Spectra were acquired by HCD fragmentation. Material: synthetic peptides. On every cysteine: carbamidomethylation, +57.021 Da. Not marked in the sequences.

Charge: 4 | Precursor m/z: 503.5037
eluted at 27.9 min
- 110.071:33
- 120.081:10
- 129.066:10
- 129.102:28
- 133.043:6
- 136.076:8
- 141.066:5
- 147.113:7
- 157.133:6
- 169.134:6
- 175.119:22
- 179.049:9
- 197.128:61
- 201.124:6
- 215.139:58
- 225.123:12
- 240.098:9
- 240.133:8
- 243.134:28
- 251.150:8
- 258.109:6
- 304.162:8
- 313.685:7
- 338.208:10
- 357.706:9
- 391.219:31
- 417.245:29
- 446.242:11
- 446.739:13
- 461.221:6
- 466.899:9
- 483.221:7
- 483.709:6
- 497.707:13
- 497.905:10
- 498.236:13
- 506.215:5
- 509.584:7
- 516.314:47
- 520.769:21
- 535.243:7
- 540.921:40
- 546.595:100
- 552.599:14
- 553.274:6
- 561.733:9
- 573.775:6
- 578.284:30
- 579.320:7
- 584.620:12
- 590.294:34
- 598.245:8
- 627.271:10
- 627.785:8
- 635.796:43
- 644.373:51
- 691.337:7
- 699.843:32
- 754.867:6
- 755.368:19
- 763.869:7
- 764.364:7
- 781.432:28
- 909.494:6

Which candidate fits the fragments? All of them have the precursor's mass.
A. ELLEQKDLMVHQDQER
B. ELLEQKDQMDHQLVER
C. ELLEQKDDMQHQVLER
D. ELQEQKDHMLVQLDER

C, peptide ELLEQKDDMQHQVLER. Matched b and y ions stand at 12 for A, 15 for B, 18 for C and 4 for D.

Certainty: very high, 99%
Assigned peaks: 215.139 -> a2; 644.373 -> y5; 516.314 -> y4; 635.796 -> y10^2; 590.294 -> y14^3; 110.071 -> imm H; 699.843 -> y11^2; 391.219 -> y6^2; 578.284 -> y9^2; 417.245 -> y3; 243.134 -> b2; 781.432 -> y6; 175.119 -> y1; 520.769 -> y8^2; 552.599 -> y13^3; 446.739 -> y7-17^2; 225.123 -> b2-18; 446.242 -> y7-18^2; 338.208 -> b3-18; 466.899 -> y11^3; 240.098 -> int(EQ-18); 304.162 -> y2; 313.685 -> y5-18^2; 764.364 -> y12^2 iso1; 509.584 -> y12^3; 763.869 -> y12^2; 691.337 -> y11-17^2; 754.867 -> y12-18^2; 909.494 -> y7; 258.109 -> int(EQ)